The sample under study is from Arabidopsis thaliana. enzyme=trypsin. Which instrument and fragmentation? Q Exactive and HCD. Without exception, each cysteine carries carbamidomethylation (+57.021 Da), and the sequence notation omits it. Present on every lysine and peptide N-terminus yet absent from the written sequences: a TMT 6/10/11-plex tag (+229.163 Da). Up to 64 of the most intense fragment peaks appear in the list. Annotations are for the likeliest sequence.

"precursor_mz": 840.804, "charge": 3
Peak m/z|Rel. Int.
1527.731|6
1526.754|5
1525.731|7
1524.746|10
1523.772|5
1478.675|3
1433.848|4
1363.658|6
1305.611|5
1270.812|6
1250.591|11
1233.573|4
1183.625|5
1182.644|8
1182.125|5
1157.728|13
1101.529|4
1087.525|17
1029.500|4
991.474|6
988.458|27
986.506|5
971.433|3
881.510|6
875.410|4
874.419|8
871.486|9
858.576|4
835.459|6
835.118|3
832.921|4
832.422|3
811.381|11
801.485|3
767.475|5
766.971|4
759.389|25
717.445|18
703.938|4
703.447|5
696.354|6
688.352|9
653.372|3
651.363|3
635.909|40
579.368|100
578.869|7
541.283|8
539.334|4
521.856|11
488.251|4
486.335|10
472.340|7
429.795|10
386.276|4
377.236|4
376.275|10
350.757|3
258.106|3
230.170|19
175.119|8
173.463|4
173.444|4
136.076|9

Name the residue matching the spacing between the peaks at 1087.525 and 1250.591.
Peak-to-peak difference 163.066; matches tyrosine (Y), residue mass 163.063.

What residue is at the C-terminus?
Arginine, symbol R.

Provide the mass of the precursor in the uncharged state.
Computed: 2519.390 Da. Method: (m/z − 1.00728) × 3.

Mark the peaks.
{"y1": 175.119, "y5": 541.283, "y6": 688.352, "y7": 759.389, "y8": 874.419, "y9": 988.458, "y10": 1087.525, "y11": 1250.591, "y12": 1363.658, "b2++": 350.757, "b3++": 386.276, "b4": 858.576, "b4++": 429.795, "b5++": 486.335, "b6++": 521.856, "b7": 1157.728, "b7++": 579.368, "b8": 1270.812, "b8++": 635.909, "b9++": 717.445, "b10++": 766.971, "b12++": 881.510, "y9-NH3": 971.433, "y11-NH3": 1233.573, "precursor-NH3+++": 835.118, "immonium Y": 136.076, "intact tag": 230.170, "b10++ 13C": 767.475, "precursor-NH3+++ 13C": 835.459}

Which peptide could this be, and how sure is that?
- KLASLADLYVNDAFGTAHR, very high